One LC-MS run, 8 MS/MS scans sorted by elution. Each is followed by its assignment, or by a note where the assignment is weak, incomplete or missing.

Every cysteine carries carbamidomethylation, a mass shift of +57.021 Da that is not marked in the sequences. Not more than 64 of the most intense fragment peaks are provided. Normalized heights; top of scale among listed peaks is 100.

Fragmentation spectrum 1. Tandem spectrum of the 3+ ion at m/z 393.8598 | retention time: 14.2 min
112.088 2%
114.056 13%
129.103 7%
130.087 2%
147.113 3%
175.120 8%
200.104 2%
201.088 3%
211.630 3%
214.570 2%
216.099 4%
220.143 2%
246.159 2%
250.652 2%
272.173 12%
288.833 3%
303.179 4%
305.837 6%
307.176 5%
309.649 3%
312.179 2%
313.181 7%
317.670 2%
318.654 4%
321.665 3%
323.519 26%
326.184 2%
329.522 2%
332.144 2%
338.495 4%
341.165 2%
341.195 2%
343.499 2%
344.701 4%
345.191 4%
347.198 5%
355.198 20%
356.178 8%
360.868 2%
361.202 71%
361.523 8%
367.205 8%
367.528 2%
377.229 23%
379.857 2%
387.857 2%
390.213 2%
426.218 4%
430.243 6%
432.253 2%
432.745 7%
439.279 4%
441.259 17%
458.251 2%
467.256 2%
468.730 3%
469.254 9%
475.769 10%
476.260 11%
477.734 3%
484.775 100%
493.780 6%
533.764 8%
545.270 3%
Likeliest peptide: [+42.0106]-ASQKRPS[+79.9663]QR
Certainty: 99%
Peaks accounted for: y1 (175.120), y2 (303.179), y6^2+ (426.218), y8^2+ (533.764), y8^3+ (356.178), b1 (114.056), b2 (201.088), b5^2+ (307.176), y4-H3PO4 (469.254), y5-H3PO4^2+ (313.181), y6-H3PO4^2+ (377.229), y7-H3PO4^2+ (441.259), y8-H3PO4^2+ (484.775), b7-H3PO4^2+ (390.213), p-H3PO4^3+ (361.202), p-H2O^3+ (387.857), internal SQ (216.099), R-NH3 immonium (112.088)

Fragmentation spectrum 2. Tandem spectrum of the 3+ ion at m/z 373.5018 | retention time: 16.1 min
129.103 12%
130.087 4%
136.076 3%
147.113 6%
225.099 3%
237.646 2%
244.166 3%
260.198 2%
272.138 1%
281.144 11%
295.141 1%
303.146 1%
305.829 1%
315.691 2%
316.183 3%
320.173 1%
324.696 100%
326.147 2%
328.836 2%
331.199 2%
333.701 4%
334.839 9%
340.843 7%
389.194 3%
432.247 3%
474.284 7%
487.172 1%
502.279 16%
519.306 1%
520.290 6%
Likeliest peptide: SHTPS[+79.9663]PTSPK
Certainty: 90%
Peaks accounted for: y1 (147.113), y2 (244.166), y3 (331.199), y4 (432.247), b2 (225.099), b3 (326.147), y1-H2O (129.103), y1-NH3 (130.087), b6-H3PO4^2+ (295.141), p-H3PO4^3+ (340.843)

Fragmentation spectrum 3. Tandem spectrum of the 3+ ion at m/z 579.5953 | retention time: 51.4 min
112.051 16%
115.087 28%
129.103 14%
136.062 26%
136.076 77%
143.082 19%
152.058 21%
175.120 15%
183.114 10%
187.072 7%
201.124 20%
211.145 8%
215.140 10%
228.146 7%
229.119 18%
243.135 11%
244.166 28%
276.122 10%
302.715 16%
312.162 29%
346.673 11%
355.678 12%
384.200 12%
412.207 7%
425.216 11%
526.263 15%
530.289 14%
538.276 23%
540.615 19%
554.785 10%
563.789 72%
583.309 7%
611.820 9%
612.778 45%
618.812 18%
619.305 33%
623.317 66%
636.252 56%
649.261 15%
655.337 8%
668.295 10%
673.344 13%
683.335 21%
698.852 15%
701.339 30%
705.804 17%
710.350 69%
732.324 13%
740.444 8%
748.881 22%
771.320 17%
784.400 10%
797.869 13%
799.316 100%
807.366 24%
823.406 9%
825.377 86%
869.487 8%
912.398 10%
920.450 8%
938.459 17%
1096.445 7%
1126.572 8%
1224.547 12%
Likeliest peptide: RASS[+79.9663]PGYIDSPTYSR
Certainty: 75%
Alternatives: RAS[+79.9663]SPGYIDSPTYSR, probability 25%
Peaks accounted for, assuming the first: y1 (175.120), y3 (425.216), y4 (526.263), y5 (623.317), y5^2+ (312.162), y6 (710.350), y6^2+ (355.678), y7 (825.377), y8 (938.459), b2 (228.146), b6 (636.252), b7 (799.316), b8 (912.398), y6-H2O^2+ (346.673), y7-H2O (807.366), y8-H2O (920.450), b4-H3PO4 (384.200), b6-H3PO4 (538.276), b7-H3PO4 (701.339), b10-H2O (1096.445), a7 (771.320), internal ID-CO (201.124), internal ID (229.119), Y immonium (136.076)

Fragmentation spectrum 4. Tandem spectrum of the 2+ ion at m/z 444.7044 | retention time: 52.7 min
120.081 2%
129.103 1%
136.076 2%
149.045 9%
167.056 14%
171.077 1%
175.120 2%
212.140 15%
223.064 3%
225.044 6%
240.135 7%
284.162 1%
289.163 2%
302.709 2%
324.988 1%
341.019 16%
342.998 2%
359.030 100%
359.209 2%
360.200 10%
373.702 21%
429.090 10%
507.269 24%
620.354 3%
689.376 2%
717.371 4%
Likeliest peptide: TS[+79.9663]LFANR
Certainty: 75%
Alternatives: T[+79.9663]SLFANR, probability 20%
Peaks accounted for, assuming the first: y1 (175.120), y2 (289.163), y3 (360.200), y4 (507.269), y5 (620.354), y6-H3PO4 (689.376), b2-H3PO4 (171.077), b3-H3PO4 (284.162), F immonium (120.081)

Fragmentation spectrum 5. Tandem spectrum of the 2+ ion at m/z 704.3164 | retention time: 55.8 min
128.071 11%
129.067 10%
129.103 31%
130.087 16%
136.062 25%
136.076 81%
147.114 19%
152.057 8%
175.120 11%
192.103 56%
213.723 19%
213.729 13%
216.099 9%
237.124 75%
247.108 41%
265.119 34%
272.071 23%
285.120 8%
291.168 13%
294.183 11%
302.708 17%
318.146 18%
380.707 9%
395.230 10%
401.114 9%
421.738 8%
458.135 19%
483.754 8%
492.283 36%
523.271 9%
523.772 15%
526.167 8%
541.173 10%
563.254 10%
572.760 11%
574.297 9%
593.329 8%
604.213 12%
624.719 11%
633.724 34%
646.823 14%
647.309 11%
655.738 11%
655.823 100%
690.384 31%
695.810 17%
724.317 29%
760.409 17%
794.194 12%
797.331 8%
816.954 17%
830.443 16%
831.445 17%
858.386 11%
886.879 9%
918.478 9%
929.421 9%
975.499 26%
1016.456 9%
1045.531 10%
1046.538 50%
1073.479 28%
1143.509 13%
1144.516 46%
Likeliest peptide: YTAGSAS[+79.9663]PTPTFK
Certainty: 90%
Alternatives: YTAGS[+79.9663]ASPTPTFK, probability 10%
Peaks accounted for, assuming the first: y1 (147.114), y2 (294.183), y3 (395.230), y4 (492.283), y5 (593.329), y6 (690.384), y11 (1143.509), b2 (265.119), y1-H2O (129.103), y1-NH3 (130.087), y8-H3PO4 (830.443), y11-H3PO4 (1045.531), y11-H3PO4^2+ (523.271), y11-H2O^2+ (563.254), b2-H2O (247.108), b3-H2O (318.146), a2 (237.124), internal AGS (216.099), Y immonium (136.076), y8-H3PO4 M+1 (831.445)

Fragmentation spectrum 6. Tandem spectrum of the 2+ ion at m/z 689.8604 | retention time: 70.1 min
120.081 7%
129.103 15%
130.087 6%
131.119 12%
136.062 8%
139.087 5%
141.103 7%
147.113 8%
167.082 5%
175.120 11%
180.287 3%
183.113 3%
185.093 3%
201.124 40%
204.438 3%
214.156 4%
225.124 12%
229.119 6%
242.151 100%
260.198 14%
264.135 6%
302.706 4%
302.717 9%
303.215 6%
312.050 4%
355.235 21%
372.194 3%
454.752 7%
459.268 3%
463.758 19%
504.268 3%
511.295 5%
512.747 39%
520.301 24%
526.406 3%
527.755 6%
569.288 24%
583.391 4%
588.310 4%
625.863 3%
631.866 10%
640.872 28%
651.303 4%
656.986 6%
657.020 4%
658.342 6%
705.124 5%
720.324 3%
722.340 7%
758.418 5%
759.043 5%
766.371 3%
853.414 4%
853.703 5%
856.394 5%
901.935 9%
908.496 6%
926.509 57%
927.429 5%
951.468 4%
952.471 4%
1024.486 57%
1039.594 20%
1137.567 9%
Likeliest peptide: LQLPAGLESS[+79.9663]KR
Certainty: 50%
Alternatives: LQLPAGLES[+79.9663]SKR, probability 45%
Peaks accounted for, assuming the first: y1 (175.120), y2 (303.215), y7 (856.394), y8 (927.429), y9 (1024.486), y9^2+ (512.747), y10 (1137.567), y10^2+ (569.288), b2 (242.151), b3 (355.235), y4-H3PO4 (459.268), y5-H3PO4 (588.310), y7-H3PO4 (758.418), y9-H3PO4 (926.509), y9-H3PO4^2+ (463.758), y10-H3PO4 (1039.594), y10-H3PO4^2+ (520.301), b2-NH3 (225.124), a2 (214.156), p-H3PO4^2+ (640.872)

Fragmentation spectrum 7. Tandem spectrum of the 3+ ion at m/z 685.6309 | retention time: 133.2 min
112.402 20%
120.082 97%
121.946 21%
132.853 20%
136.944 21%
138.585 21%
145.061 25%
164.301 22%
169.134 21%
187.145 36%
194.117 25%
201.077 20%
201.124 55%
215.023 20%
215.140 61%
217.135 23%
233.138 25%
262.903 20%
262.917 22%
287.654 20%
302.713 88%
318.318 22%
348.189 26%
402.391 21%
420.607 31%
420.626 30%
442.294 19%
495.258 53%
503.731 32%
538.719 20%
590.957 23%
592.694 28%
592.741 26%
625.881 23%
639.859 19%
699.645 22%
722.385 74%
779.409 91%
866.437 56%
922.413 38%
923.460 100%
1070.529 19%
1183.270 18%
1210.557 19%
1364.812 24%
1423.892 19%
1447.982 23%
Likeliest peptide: LTDEDFS[+79.9663]PFGSGGGLFSGGK
Certainty: 90%
Peaks accounted for: y4 (348.189), y5 (495.258), y8 (722.385), y9 (779.409), y10 (866.437), y11 (923.460), y12 (1070.529), b2 (215.140), y19-H3PO4^2+ (922.413), a2 (187.145), internal GS (145.061), F immonium (120.082)

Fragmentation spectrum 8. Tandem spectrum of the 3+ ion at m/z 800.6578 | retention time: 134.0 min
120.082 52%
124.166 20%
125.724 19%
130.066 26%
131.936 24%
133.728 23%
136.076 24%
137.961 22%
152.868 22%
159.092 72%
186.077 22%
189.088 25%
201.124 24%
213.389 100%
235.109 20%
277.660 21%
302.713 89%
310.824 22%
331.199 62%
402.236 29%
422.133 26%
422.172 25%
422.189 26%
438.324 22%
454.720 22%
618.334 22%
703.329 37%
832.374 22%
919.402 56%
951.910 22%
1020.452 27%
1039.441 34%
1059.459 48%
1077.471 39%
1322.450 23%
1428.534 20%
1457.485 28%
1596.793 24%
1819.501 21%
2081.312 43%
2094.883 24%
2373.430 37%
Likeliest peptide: SFFTDGS[+79.9663]LDSWGTSEDADAPSK
Certainty: 40%
Alternatives: SFFTDGSLDS[+79.9663]WGTSEDADAPSK, probability 25%; SFFT[+79.9663]DGSLDSWGTSEDADAPSK, probability 20%
Peaks accounted for, assuming the first: y3 (331.199), y4 (402.236), y7 (703.329), y8 (832.374), y9 (919.402), y10 (1020.452), y11 (1077.471), b2 (235.109), y11-H2O (1059.459), b10-H3PO4 (1039.441), F immonium (120.082), W immonium (159.092)

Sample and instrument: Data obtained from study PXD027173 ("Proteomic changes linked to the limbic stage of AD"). The sample comes from Homo sapiens. Cryostat sections lysed in SDS/DTT, alkylated, ethanol precipitated; lysines chemically acetylated with NAS-d3 for global/acetylome, or Fe(III)-IMAC phosphopeptide enrichment; tryptic digestion; nanoLC C18 on Q Exactive HF-X, top20 or top15 DDA. enzyme=trypsin. The fragmentation method was HCD.